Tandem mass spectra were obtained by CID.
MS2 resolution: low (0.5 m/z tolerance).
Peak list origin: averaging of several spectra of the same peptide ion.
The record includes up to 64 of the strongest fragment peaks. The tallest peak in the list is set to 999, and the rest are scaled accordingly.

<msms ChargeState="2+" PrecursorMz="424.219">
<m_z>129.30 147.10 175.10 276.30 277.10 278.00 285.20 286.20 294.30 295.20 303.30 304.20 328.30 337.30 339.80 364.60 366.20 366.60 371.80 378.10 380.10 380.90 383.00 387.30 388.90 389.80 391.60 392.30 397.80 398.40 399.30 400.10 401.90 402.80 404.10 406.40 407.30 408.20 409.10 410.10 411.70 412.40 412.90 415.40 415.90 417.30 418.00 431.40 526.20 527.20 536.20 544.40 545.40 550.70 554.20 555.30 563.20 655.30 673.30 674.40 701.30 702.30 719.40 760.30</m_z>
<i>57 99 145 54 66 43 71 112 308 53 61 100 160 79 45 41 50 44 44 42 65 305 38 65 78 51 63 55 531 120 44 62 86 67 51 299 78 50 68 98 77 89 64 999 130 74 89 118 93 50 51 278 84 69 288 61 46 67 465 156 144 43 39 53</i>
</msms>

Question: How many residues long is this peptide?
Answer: The peptide is 7 residues long.

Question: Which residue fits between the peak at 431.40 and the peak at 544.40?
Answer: The difference is 113.00, which corresponds to leucine or isoleucine (L/I), residue mass 113.08.

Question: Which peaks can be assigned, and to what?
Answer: 294.30 -> y2 +FK, 431.40 -> y3 +H, 544.40 -> y4 +I, 673.30 -> y5 +E, 760.30 -> y6 +S, 380.90 -> y6^2, 175.10 -> b2 +SS, 304.20 -> b3 +E, 417.30 -> b4 +I, 554.20 -> b5 +H, 701.30 -> b6 +F, 655.30 -> y5-18, 286.20 -> b3-18, 536.20 -> b5-18, 147.10 -> y1 or a2, 415.40 -> prec-18^2, 545.40 -> y4 13C, 555.30 -> b5 13C, 674.40 -> y5 13C, 702.30 -> b6 13C

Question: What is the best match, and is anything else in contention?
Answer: SSEIHFK
Probability: 0.99
Other candidates: nothing close